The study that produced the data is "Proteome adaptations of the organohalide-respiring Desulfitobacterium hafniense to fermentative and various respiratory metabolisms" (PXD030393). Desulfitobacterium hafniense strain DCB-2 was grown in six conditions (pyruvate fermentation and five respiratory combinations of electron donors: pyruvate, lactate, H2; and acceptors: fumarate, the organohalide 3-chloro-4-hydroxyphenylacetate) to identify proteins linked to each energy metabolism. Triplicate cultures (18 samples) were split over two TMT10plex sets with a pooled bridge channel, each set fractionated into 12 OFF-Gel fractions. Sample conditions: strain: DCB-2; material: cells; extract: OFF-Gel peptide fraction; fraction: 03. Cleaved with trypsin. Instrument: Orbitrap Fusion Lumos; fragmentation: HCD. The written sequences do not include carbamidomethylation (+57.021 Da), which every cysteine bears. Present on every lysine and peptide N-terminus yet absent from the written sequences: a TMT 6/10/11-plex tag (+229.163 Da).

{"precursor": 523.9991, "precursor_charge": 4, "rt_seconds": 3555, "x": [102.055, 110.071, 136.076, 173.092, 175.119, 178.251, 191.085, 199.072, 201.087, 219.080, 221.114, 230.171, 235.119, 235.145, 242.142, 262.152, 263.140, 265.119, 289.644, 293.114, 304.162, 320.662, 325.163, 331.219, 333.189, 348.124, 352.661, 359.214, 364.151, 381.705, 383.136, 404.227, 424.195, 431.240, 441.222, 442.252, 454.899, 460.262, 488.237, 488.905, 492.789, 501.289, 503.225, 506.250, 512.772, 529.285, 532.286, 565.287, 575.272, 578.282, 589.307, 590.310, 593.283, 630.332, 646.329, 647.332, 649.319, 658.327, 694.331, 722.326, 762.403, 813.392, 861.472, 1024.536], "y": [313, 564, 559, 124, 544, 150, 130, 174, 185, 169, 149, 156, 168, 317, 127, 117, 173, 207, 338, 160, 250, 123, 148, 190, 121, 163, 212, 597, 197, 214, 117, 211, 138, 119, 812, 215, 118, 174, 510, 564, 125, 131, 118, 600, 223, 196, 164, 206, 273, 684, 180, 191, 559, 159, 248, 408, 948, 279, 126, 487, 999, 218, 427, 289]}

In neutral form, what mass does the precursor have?
2091.967 Da, obtained as 4 × (m/z − 1.00728).

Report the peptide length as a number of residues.
A total of 15 residues.

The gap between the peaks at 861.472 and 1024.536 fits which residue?
A residue mass of 163.063, that of tyrosine (Y), matches the observed gap of 163.064.

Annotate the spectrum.
102.055: imm E; 110.071: imm H; 136.076: imm Y; 173.092: int. AE-CO; 175.119: y(1); 191.085: int. M(ox)A-CO; 201.087: int. AE; 219.080: int. M(ox)A; 221.114: y(3) 2+; 230.171: cleaved tag; 235.145: int. YV-CO; 263.140: int. YV; 265.119: int. EY-CO; 289.644: y(4) 2+; 293.114: int. EY; 304.162: y(2); 325.163: y(5) 2+; 331.219: a(1); 348.124: int. EM(ox)A; 359.214: b(1); 364.151: int. AEY; 381.705: y(6) 2+; 424.195: y(3)-NH3; 431.240: y(7) 2+; 441.222: y(3); 442.252: b(2)-CH4SO; 488.237: b(2)-H2O; 506.250: b(2); 512.772: y(8) 2+; 529.285: b(3)-CH4SO; 565.287: a(3); 575.272: b(3)-H2O; 578.282: y(4); 593.283: b(3); 649.319: y(5); 658.327: b(4)-CH4SO; 694.331: a(4); 722.326: b(4); 762.403: y(6); 861.472: y(7); 1024.536: y(8)

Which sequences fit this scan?
EM(ox)SEM(ox)AEYVLAHHER
Estimated confidence: 99%

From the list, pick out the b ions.
b1, b2, b3 and b4.

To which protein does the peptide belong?
Diguanylate cyclase and metal dependent phosphohydrolase (Dhaf_2264, B8FST4), residues 622 to 636.

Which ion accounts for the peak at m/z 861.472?
m/z 861.472 is due to y(7), that is, the last 7 residues (VLAHHER), charge 1+.

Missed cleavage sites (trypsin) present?
Missed sites: 0.